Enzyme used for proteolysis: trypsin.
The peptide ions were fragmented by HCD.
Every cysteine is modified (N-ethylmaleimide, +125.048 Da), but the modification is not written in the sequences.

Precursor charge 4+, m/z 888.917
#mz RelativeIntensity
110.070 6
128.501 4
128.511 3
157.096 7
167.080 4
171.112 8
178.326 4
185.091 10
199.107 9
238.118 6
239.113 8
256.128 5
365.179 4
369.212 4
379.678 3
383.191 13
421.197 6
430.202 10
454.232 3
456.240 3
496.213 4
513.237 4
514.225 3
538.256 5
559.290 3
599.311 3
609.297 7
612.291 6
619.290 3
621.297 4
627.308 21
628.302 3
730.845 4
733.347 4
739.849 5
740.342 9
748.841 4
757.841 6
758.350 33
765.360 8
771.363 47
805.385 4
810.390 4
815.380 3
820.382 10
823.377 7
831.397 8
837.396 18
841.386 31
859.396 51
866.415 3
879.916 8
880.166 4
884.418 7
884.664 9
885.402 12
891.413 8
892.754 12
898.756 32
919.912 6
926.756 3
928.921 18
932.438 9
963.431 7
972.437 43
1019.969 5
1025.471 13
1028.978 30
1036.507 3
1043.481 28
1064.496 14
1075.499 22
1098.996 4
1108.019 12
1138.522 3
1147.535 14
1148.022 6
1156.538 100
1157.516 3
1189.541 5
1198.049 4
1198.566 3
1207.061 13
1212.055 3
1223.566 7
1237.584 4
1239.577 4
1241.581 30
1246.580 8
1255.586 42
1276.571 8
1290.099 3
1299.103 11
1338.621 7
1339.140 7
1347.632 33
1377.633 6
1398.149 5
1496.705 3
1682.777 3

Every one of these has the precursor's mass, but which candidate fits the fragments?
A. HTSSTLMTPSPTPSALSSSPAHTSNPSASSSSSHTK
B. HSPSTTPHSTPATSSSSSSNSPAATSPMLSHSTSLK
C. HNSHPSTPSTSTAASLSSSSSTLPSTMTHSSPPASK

Answer: A

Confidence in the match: 99%
Identified fragments: {"y7": 733.35, "y8": 820.38, "y9": 891.41, "y11": 1075.50, "y11(2+)": 538.26, "y12": 1189.54, "y13": 1276.57, "y14": 1377.63, "y15(2+)": 757.84, "y17": 1682.78, "y18(2+)": 885.40, "y19(2+)": 928.92, "y20(2+)": 972.44, "y21(2+)": 1028.98, "y22(2+)": 1064.50, "y23(2+)": 1108.02, "y24(2+)": 1156.54, "y24(3+)": 771.36, "y25(2+)": 1207.06, "y26(2+)": 1255.59, "y26(3+)": 837.40, "y27(2+)": 1299.10, "y27(3+)": 866.42, "y28(2+)": 1347.63, "y28(3+)": 898.76, "y29(2+)": 1398.15, "y29(3+)": 932.44, "b2": 239.11, "b5": 514.23, "b6": 627.31, "b7": 758.35, "b7(2+)": 379.68, "b8": 859.40, "b8(2+)": 430.20, "b10": 1043.48, "b12": 1241.58, "b12(2+)": 621.30, "b13": 1338.62, "b15": 1496.71, "b25(2+)": 1239.58, "y6-18": 628.30, "y19-18(2+)": 919.91, "y20-18(2+)": 963.43, "y21-18(2+)": 1019.97, "y23-18(2+)": 1099.00, "y24-18(2+)": 1147.54, "y24-17(2+)": 1148.02, "y25-18(2+)": 1198.05, "y26-18(2+)": 1246.58, "y27-18(2+)": 1290.10, "b5-18": 496.21, "b6-18": 609.30, "b7-18": 740.34, "b8-18": 841.39, "b8-18(2+)": 421.20, "b10-18": 1025.47, "b10-18(2+)": 513.24, "b12-18": 1223.57, "b12-18(2+)": 612.29, "b15-18(2+)": 739.85, "a6": 599.31, "a8": 831.40, "p-18(4+)": 884.42, "p-17(4+)": 884.66, "internal PS-28": 157.10, "internal PS-18": 167.08, "internal TP-28": 171.11, "internal PS": 185.09, "internal TP": 199.11, "internal PSA-18": 238.12, "internal PSA": 256.13, "internal PSAL": 369.21, "internal TPSP": 383.19, "immonium H": 110.07}